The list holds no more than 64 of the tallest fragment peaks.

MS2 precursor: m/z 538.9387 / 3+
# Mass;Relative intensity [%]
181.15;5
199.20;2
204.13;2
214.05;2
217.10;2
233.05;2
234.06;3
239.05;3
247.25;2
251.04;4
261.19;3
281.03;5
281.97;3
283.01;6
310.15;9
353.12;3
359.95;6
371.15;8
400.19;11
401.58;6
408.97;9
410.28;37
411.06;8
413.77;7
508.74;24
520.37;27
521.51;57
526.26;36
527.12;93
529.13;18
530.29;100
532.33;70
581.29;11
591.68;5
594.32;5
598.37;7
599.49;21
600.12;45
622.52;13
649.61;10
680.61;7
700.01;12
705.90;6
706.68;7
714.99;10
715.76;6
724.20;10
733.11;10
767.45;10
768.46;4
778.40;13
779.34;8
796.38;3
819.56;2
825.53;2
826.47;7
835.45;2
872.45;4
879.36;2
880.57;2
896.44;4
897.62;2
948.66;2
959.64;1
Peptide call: ESTVHIETHQNTSK(+4)
Confidence: 99%
Alternative assignments: n/a
Mods: a SILAC label on K14
Monoisotopic mass: 1613.7947 Da
Mass error: -0.3 ppm
Explained intensity: 29%
Protein's organism: Homo sapiens
Observed mass: 1613.794 Da
Residues the ladder does not order: E1-S2, H5-I6, T8-H9, Q10-S13
Identified fragments: 217.10 = b2, 400.19 = y10+++ or b4-NH3, 410.28 = y7++, 508.74 = b9-H2O++, 526.26 = a5, 581.29 = y5, 600.12 = y10++, 649.61 = y11++, 700.01 = y12++, 724.20 = b13-H2O++ or b13-NH3++, 733.11 = b13++, 778.40 = b7-H2O, 779.34 = b7-H2O isotope, 796.38 = b7, 819.56 = y7, 948.66 = y8

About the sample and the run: Sample: Homo sapiens. Sample details: strain: Flp-In T-REx 293; material: cells; time: 3 h induction. The digest was prepared with trypsin. The mass spectrometer used for acquisition was LTQ Orbitrap Elite. The fragment scans are low resolution (about ±0.5 m/z).